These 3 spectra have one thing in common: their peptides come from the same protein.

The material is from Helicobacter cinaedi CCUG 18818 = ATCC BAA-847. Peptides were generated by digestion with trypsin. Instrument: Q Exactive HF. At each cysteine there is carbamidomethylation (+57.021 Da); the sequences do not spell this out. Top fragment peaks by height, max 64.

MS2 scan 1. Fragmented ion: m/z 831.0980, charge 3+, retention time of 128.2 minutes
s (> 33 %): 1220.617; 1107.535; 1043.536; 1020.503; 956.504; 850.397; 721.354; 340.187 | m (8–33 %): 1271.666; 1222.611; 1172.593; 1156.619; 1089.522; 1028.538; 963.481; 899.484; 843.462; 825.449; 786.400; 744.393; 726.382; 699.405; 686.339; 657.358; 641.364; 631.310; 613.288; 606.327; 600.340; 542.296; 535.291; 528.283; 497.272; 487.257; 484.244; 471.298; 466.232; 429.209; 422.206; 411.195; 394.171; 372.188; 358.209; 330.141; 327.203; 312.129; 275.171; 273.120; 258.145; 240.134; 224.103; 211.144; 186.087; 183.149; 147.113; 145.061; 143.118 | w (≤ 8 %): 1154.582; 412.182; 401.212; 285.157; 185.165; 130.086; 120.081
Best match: GSPLEFLVGSGQVISGLEDALM(ox)GAK
Match confidence: 0.99
Peak identities: {"y11": 1107.535, "y11-CH4SO": 1043.536, "y8": 850.397, "y10": 1020.503, "int PLE": 340.187, "y7": 721.354, "y12": 1220.617, "y10-CH4SO": 956.504, "y4": 422.206, "y8-CH4SO": 786.400, "y3": 275.171, "b8": 843.462, "y12-CH4SO": 1156.619, "y6": 606.327, "int PLEF": 487.257, "y7-CH4SO": 657.358, "b7": 744.393, "y4-CH4SO": 358.209, "b5": 484.244, "int PLEFL": 600.340, "b8-H2O": 825.449, "int PL-CO": 183.149, "int PLEFLV": 699.405, "b6": 631.310, "y5": 535.291, "int PL": 211.144, "int GSGQ": 330.141, "y9": 963.481, "y1": 147.113, "int GQ": 186.087, "b7-H2O": 726.382, "b12": 1172.593, "b13": 1271.666, "y9-CH4SO": 899.484, "b3-H2O": 224.103, "b5-H2O": 466.232, "int SGQ": 273.120, "b2": 145.061, "y3-NH3": 258.145, "y11-H2O": 1089.522, "int SGQV": 372.188, "y1-NH3": 130.086, "Imm-F": 120.081, "int GQV": 285.157, "b12-H2O": 1154.582}

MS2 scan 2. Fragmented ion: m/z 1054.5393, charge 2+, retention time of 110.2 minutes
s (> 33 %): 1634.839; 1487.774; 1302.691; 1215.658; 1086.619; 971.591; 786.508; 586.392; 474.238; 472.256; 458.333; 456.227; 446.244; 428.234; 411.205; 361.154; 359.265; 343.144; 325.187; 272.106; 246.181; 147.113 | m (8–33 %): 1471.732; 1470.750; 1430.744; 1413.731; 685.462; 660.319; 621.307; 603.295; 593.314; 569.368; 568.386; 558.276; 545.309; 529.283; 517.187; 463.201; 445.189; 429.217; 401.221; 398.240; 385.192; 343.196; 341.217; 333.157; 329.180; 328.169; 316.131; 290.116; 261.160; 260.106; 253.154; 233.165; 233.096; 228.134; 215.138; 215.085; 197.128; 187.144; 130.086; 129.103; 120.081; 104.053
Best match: AGMTLFGQSEDGQTVQVIVK
Match confidence: 0.99
Peak identities: {"y14": 1487.774, "b4-H2O": 343.144, "y12": 1302.691, "y5": 586.392, "y3": 359.265, "y9": 971.591, "b5-H2O": 456.227, "b4": 361.154, "y2": 246.181, "y15": 1634.839, "a5": 446.244, "y4": 458.333, "y1": 147.113, "y10": 1086.619, "y7": 786.508, "b5": 474.238, "y11": 1215.658, "int GMT-H2O": 272.106, "b6-H2O": 603.295, "a4": 333.157, "y6": 685.462, "Imm-M": 104.053, "int GMT": 290.116, "int MT-H2O": 215.085, "y5-NH3": 569.368, "b3": 260.106, "Imm-F": 120.081, "int TL": 215.138, "y1-H2O": 129.103, "int TL-H2O": 197.128, "y13-NH3": 1413.731, "int TL-CO": 187.144, "y14-NH3": 1470.750, "b6": 621.307, "int VQ": 228.134, "y1-NH3": 130.086, "int QTV": 329.180, "int MT": 233.096, "int LF": 261.160, "y13": 1430.744, "int LF-CO": 233.165, "b7-H2O": 660.319, "a6": 593.314, "int QVI": 341.217}

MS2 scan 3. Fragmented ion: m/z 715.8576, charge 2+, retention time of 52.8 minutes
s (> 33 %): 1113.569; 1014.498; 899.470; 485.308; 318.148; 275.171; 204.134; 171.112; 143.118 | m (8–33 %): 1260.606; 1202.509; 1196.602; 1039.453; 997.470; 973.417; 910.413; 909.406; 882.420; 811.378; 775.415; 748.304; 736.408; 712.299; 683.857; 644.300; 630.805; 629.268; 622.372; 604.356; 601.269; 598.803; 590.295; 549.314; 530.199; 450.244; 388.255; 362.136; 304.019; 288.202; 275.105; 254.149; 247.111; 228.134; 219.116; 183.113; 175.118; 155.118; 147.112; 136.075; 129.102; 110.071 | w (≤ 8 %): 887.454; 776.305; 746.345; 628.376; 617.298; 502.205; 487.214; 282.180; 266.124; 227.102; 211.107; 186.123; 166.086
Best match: AVM(ox)VDYNHPLAGK
Match confidence: 0.99
Peak identities: {"y5": 485.308, "a2": 143.118, "b3": 318.148, "y9": 1014.498, "b2": 171.112, "y10": 1113.569, "y3": 275.171, "y2": 204.134, "y8": 899.470, "int VM(ox)-CO": 219.116, "y11-CH4SO": 1196.602, "int VM(ox)": 247.111, "y1-H2O": 129.102, "Imm-Y": 136.075, "y11^2": 630.805, "int M(ox)VD": 362.136, "y11-CH4SO^2": 598.803, "y7": 736.408, "y6": 622.372, "y1": 147.112, "int DYNH": 530.199, "Imm-H": 110.071, "y8^2": 450.244, "b3-CH4SO": 254.149, "p-CH4SO^2": 683.857, "y9-NH3": 997.470, "y11": 1260.606, "y4": 388.255, "int PLA": 282.180, "y2-H2O": 186.123}

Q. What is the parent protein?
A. Peptidyl-prolyl cis-trans isomerase (slyD, A0AAI8MMQ7).

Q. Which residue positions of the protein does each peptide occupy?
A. GSPLEFLVGSGQVISGLEDALMGAK (29-53), AGMTLFGQSEDGQTVQVIVK (91-110), AVMVDYNHPLAGK (116-128).

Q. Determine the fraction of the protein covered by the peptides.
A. Coverage 31% (58/186 residues).